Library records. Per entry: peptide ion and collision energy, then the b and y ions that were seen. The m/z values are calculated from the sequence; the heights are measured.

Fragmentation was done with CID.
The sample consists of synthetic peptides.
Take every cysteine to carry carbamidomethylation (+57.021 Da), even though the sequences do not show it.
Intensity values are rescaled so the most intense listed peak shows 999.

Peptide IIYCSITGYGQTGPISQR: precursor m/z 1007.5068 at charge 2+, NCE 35
• 390.239 = 230 = b3
• 550.269 = 30 = b4
• 600.346 = 190 = y5
• 637.301 = 40 = b5
• 657.368 = 480 = y6
• 732.876 = 70 = y14++
• 750.385 = 100 = b6
• 758.416 = 480 = y7
• 812.891 = 90 = y15++
• 851.433 = 120 = b7
• 886.474 = 170 = y8
• 894.423 = 360 = y16++
• 908.455 = 80 = b8
• 943.496 = 999 = y9
• 950.965 = 20 = y17++
• 1071.518 = 350 = b9
• 1106.559 = 260 = y10
• 1128.539 = 110 = b10
• 1163.580 = 639 = y11
• 1256.598 = 230 = b11
• 1264.628 = 619 = y12
• 1357.646 = 290 = b12
• 1377.712 = 100 = y13
• 1414.667 = 110 = b13
• 1464.744 = 130 = y14
• 1624.804 = 440 = b15
• 1711.836 = 60 = b16
• 1839.895 = 70 = b17

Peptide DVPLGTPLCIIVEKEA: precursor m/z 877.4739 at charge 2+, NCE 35
• 347.193 = 33 = y3
• 476.235 = 50 = y4
• 575.304 = 67 = y5
• 583.309 = 50 = b6
• 688.388 = 50 = y6
• 770.426 = 999 = y14++
• 819.960 = 33 = y15++
• 832.950 = 67 = b15++
• 961.502 = 33 = y8
• 1066.560 = 33 = b10
• 1171.639 = 200 = y10
• 1179.644 = 50 = b11
• 1272.687 = 33 = y11
• 1278.713 = 33 = b12
• 1329.708 = 83 = y12
• 1407.755 = 33 = b13

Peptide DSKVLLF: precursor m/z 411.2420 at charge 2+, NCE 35
• 166.086 = 599 = y1
• 203.066 = 50 = b2
• 279.170 = 180 = y2
• 310.213 = 20 = y5++
• 328.703 = 60 = b6++
• 331.161 = 20 = b3
• 353.729 = 10 = y6++
• 392.254 = 30 = y3
• 430.230 = 40 = b4
• 491.323 = 30 = y4
• 543.314 = 190 = b5
• 619.418 = 130 = y5
• 656.398 = 999 = b6

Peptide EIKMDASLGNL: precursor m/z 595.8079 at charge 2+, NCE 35
• 243.134 = 20 = b2
• 246.145 = 20 = y2
• 303.166 = 50 = y3
• 371.229 = 20 = b3
• 388.186 = 10 = b7++
• 416.250 = 50 = y4
• 444.728 = 30 = b8++
• 473.239 = 30 = b9++
• 474.745 = 20 = y9++
• 502.269 = 80 = b4
• 503.282 = 90 = y5
• 530.261 = 999 = b10++
• 531.287 = 250 = y10++
• 574.320 = 140 = y6
• 617.296 = 20 = b5
• 688.333 = 50 = b6
• 689.346 = 30 = y7
• 775.365 = 30 = b7
• 820.387 = 40 = y8
• 888.450 = 40 = b8
• 945.471 = 50 = b9
• 948.482 = 40 = y9
• 1059.514 = 50 = b10

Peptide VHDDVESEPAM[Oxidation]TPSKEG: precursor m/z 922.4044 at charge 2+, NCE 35
• 352.162 = 92 = b3
• 420.209 = 46 = y4
• 467.188 = 261 = b4
• 517.262 = 476 = y5
• 566.257 = 338 = b5
• 618.309 = 461 = y6
• 639.780 = 92 = y12++
• 664.277 = 31 = b12++
• 695.299 = 645 = b6
• 712.804 = 31 = b13++
• 756.320 = 31 = b14++
• 765.345 = 169 = y7
• 782.332 = 215 = b7
• 820.367 = 108 = b15++
• 836.382 = 77 = y8
• 872.870 = 615 = y16++
• 884.888 = 830 = b16++
• 911.374 = 522 = b8
• 933.435 = 999 = y9
• 1008.427 = 31 = b9
• 1062.477 = 169 = y10
• 1079.464 = 184 = b10
• 1149.509 = 615 = y11
• 1226.499 = 384 = b11
• 1278.552 = 507 = y12
• 1327.547 = 492 = b12
• 1377.620 = 261 = y13
• 1492.647 = 215 = y14
• 1607.674 = 538 = y15

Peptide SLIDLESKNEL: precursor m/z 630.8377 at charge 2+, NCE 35
• 201.123 = 40 = b2
• 261.145 = 20 = y2
• 314.207 = 40 = b3
• 375.187 = 30 = y3
• 429.234 = 60 = b4
• 500.769 = 80 = b9++
• 503.282 = 50 = y4
• 530.780 = 80 = y9++
• 542.318 = 120 = b5
• 565.290 = 999 = b10++
• 590.314 = 150 = y5
• 671.361 = 100 = b6
• 719.357 = 130 = y6
• 758.393 = 60 = b7
• 832.441 = 50 = y7
• 886.488 = 120 = b8
• 947.468 = 120 = y8
• 1000.531 = 110 = b9
• 1060.552 = 50 = y9
• 1129.573 = 120 = b10

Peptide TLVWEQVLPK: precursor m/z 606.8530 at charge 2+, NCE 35
• 215.139 = 270 = b2
• 244.166 = 480 = y2
• 314.207 = 220 = b3
• 357.250 = 330 = y3
• 450.253 = 20 = y7++
• 456.318 = 70 = y4
• 500.287 = 769 = b4
• 556.329 = 20 = y9++
• 584.377 = 190 = y5
• 629.329 = 80 = b5
• 713.419 = 290 = y6
• 757.388 = 60 = b6
• 856.456 = 340 = b7
• 899.499 = 999 = y7
• 969.540 = 859 = b8
• 998.567 = 759 = y8
• 1066.593 = 30 = b9

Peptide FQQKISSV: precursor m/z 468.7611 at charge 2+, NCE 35
• 205.118 = 100 = y2
• 276.134 = 549 = b2
• 292.150 = 50 = y3
• 366.706 = 10 = b6++
• 395.227 = 100 = y7++
• 404.193 = 90 = b3
• 405.234 = 40 = y4
• 410.222 = 60 = b7++
• 532.288 = 50 = b4
• 533.329 = 190 = y5
• 645.372 = 210 = b5
• 661.388 = 999 = y6
• 732.404 = 160 = b6
• 789.446 = 20 = y7
• 819.436 = 70 = b7